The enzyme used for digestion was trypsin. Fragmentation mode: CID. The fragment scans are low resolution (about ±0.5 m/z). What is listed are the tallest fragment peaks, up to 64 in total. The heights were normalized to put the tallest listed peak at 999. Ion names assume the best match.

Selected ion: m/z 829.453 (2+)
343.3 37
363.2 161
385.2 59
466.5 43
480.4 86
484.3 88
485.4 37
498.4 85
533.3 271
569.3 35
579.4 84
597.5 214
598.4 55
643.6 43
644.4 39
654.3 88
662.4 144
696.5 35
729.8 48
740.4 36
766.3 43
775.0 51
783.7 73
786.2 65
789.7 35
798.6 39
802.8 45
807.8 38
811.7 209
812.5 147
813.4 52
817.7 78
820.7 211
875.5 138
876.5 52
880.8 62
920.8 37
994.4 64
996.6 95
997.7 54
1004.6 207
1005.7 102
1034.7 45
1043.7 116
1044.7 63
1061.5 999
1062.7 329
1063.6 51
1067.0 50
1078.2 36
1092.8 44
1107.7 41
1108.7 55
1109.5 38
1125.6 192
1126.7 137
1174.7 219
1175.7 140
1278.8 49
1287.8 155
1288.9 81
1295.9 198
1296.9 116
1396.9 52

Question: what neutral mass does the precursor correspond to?
1656.891 Da, the result of (m/z minus 1.00728) times 2.

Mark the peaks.
y3 +TDK = 363.2, y5 +GL = 533.3, y6 +E = 662.4, y8 +NV = 875.5, y9 +E = 1004.6, y10 +G = 1061.5, y11 +L = 1174.7, y12 +L = 1287.8, b5 = 484.3, b6 +L = 597.5, b7 +G = 654.3, b8 +E = 783.7, b10 +NV = 996.6, b11 +E = 1125.6, b13 +GL = 1295.9, b14 +T = 1396.9, b5-H2O = 466.5, b6-H2O = 579.4, b11-H2O = 1107.7, b11-NH3 = 1108.7, b13-NH3 = 1278.8, a4 = 343.3, parent-H2O++ = 820.7, b5 isotope = 485.4, b6 isotope = 598.4, y8 isotope = 876.5, b10 isotope = 997.7, y9 isotope = 1005.7, y10 isotope = 1062.7, b11 isotope = 1126.7, y11 isotope = 1175.7, y12 isotope = 1288.9, b13 isotope = 1296.9

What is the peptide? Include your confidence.
VTAVLLGENVEGLTDK [firm]

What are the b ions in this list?
b5, b6, b7, b8, b10, b11, b13 and b14.

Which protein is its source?
Electron transfer flavoprotein alpha subunit (SAMN02745229_03518, A0A1M6DFY9, Butyrivibrio fibrisolvens), residues 43 to 58.

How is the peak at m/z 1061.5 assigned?
Identity of m/z 1061.5: y10 - the last 10 residues (GENVEGLTDK), charge 1+.

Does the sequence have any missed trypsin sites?
No, none.